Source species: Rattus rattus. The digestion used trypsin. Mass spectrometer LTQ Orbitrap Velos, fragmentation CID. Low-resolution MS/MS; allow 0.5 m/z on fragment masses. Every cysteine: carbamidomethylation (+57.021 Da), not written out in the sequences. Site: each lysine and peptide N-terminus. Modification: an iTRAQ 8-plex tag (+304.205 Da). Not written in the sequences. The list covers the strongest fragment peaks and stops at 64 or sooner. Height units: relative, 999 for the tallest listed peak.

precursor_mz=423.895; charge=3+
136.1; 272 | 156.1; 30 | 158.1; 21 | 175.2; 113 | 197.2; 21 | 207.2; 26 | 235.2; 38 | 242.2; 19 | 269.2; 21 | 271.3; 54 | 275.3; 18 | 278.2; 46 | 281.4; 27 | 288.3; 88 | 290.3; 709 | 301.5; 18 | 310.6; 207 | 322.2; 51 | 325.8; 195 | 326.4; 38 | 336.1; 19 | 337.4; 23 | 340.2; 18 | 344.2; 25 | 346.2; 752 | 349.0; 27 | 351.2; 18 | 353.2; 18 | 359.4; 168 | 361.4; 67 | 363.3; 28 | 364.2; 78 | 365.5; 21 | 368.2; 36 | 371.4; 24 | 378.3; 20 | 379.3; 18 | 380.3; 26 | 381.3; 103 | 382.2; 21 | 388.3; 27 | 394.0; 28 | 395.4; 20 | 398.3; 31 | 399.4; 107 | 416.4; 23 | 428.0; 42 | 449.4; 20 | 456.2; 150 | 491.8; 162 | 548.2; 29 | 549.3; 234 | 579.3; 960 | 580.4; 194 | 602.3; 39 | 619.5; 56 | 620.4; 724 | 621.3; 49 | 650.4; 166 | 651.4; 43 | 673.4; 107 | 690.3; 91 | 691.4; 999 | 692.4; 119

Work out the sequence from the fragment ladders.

Precursor m/z 423.895 at 3+ works out to 1268.663 Da neutral mass.

y ions: C-terminus first, starting mass water plus a proton (19.018):
y1 175.2: +156.2 = R
y2 288.3: +113.1 = L/I
y3 359.4: +71.1 = A
y4 416.4: +57.0 = G
y5 579.3: +162.9 = Y
y6 650.4: +71.1 = A
Subtract the last y ion from the whole peptide (MH+): 619.3 = possibly E + W, after taking off the terminal +304.21 (order not shown)

b series from the N-terminal end, starting value H+ (1.007):
b2 549.3: +548.3 = possibly D + E, or F + P, or L/I + M, or M(+15.99) + P, after taking off the terminal +304.21 (order not shown)
b3 620.4: +71.1 = A
b4 691.4: +71.0 = A

The steps fix (548.3 Da)AAYGALR, where a mass stands for residues that they leave open. L = Leu or Ile.

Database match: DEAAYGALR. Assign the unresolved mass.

[iTRAQ8plex]-DE weighs 548.275, for the gap of 548.3.
Peptide mass: 1268.667 Da (calculated).

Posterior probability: 0.99
Explained peaks:
y1 +R	175.2
y2 +L	288.3
y3 +A	359.4
y4 +G	416.4
y5 +Y	579.3
y5(2+)	290.3
y6 +A	650.4
y6(2+)	325.8
y7(2+) +A	361.4
b2 +DE	549.3
b3 +A	620.4
b4 +A	691.4
b4(2+)	346.2
b6(2+) +YG	456.2
b7(2+) +A	491.8
y1-NH3	158.1
b3-H2O	602.3
b4-H2O	673.4
immonium Y	136.1
y5 13C	580.4
b3 13C	621.3
y6 13C	651.4
b4 13C	692.4